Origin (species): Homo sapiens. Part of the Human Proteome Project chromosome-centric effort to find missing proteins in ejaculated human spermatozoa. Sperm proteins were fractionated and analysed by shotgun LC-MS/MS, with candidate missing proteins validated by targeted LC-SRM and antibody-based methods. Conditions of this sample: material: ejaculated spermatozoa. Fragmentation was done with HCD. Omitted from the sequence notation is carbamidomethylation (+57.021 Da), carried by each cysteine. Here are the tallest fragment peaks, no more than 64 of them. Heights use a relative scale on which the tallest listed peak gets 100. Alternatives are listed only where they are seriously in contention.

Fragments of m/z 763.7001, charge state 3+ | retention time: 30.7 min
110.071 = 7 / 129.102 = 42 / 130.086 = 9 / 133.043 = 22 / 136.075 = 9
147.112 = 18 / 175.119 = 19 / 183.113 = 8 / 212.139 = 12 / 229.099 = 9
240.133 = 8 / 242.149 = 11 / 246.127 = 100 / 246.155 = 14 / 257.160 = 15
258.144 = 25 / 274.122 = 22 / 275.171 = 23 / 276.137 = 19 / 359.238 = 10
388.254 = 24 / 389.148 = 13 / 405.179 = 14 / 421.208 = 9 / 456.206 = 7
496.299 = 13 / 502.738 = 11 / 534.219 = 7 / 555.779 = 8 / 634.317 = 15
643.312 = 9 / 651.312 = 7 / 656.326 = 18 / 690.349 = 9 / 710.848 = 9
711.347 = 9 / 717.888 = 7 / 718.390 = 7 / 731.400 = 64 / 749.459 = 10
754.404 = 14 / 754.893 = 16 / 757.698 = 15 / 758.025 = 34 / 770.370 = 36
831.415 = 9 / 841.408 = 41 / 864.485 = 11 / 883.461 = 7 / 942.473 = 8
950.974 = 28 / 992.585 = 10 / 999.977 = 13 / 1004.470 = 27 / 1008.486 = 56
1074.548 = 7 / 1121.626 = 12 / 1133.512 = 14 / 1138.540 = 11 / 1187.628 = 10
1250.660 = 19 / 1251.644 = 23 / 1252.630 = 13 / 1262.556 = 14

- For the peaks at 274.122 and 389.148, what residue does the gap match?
  Gap: 115.026 | Match: aspartate (D) | Residue mass: 115.027

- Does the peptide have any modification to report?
  No, none to report.

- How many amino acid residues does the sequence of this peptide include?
  Residues: 19.

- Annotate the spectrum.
  246.127 = a2, 1008.486 = y17++, 841.408 = y7, 770.370 = y6, 758.025 = prec-NH3+++, 950.974 = y16++, 1004.470 = y8, 133.043 = a1, 274.122 = b2, 175.119 = y1, 656.326 = y5, 757.698 = prec-H2O+++, 634.317 = y16+++, 1262.556 = y10, 246.155 = y2, 1133.512 = y9, 389.148 = b3, 999.977 = y17-NH3++, 496.299 = y4, 502.738 = y8++, 359.238 = y3, 136.075 = immonium Y, 643.312 = b11++, 421.208 = y7++, 831.415 = b7, 110.071 = immonium H

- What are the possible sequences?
  1. CLDGTRKPVEEYANCHLAR: 99%